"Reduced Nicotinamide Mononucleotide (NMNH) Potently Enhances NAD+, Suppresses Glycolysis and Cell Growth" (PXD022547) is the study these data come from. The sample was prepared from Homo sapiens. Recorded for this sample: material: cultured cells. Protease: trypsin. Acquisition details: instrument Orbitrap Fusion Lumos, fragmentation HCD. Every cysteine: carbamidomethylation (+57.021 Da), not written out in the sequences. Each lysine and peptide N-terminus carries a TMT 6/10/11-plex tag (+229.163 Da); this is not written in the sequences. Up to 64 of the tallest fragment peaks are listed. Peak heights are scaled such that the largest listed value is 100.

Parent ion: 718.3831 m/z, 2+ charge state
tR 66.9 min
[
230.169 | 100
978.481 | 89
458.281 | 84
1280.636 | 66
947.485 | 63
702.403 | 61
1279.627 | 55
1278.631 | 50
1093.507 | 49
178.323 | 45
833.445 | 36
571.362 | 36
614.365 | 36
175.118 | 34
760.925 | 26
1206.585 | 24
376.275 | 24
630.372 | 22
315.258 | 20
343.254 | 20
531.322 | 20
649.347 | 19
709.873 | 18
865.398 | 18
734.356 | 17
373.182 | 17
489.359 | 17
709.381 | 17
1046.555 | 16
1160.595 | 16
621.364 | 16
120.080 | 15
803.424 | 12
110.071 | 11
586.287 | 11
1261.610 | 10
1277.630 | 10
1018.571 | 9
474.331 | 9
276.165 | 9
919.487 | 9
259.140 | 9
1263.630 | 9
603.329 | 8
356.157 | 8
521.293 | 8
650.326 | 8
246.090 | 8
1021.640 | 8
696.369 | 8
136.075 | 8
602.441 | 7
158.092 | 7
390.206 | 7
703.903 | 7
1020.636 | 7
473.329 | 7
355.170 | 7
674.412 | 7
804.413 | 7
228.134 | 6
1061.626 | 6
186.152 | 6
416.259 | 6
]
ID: LDLMMNVNTR (prob. 0.99)
Molecular formula: C57[13C]4H107N16[15N]O18S2
Calculated mass: 1434.7526 Da
Bond coverage: 9 of 9
Protein match: Hydroxysteroid dehydrogenase-like protein 2 (HSDL2, Q6YN16)
Residues: 118-127
Taxon: Homo sapiens
Neutral mass: 1434.752 Da
Peak assignments: 230.169 is intact tag | 978.481 is y8 | 458.281 is b2 | 947.485 is b6 | 702.403 is b4 | 1093.507 is y9 | 833.445 is b5 | 571.362 is b3 | 175.118 is y1 | 315.258 is a1 | 343.254 is b1 | 709.873 is precursor-NH3++ | 865.398 is y7 | 734.356 is y6 | 373.182 is y3-NH3 | 709.381 is precursor-H2O++ | 1046.555 is b7 | 1160.595 is b8 | 586.287 is y5-NH3 | 276.165 is y2 | 919.487 is a6 | 259.140 is y2-NH3 | 246.090 is internal-MN | 158.092 is y1-NH3 | 390.206 is y3 | 674.412 is a4